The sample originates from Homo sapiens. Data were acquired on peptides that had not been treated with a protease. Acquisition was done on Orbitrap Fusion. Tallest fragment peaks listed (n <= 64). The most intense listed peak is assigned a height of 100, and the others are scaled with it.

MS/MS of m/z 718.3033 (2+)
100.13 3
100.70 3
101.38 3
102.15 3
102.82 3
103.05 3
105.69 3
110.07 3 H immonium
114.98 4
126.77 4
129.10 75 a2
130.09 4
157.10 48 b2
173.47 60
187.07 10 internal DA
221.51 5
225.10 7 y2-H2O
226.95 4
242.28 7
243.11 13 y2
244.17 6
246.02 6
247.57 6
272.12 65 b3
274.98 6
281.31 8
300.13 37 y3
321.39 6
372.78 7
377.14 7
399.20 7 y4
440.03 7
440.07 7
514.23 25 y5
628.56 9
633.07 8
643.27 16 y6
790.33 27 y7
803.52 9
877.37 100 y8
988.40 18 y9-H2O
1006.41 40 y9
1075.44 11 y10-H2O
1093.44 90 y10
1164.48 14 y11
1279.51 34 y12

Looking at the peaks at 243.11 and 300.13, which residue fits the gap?
The difference is 57.02, which corresponds to glycine (G), residue mass 57.02.

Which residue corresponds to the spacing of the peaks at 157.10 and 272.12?
The spacing comes out at 115.02. That corresponds to aspartate (D), residue mass 115.03.

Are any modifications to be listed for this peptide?
The answer is no.

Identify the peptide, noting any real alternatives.
GVDASESFEDVGHS
Assignment confidence: almost certain

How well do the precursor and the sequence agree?
The mass error is +1.5 ppm, as the calculated m/z is 718.3022.